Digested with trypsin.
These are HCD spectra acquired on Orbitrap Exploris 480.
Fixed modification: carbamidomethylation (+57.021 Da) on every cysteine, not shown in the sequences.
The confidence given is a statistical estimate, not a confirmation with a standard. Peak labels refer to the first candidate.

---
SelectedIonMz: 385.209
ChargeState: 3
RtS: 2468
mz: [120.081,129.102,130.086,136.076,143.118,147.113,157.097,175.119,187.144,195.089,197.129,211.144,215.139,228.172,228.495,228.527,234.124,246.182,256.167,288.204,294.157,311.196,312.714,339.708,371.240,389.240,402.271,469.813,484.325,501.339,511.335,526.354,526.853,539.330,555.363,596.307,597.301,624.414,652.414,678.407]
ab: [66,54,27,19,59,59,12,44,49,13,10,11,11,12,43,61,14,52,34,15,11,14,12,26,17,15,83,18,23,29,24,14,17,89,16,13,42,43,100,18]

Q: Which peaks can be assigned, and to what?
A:
120.081: Imm-F
175.119: y1
234.124: a2
288.204: y2
311.196: y5++
339.708: y6++
389.240: y7++
484.325: y4
678.407: y6

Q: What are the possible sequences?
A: NFDVGHVPIR
Confidence: 99%
Probably co-isolated: TLRPALVGVVK (3+), giving y1 147.113, b2 215.139, y2 246.182, b3 371.240, y4 402.271, y5 501.339, b5 539.330, b6 652.414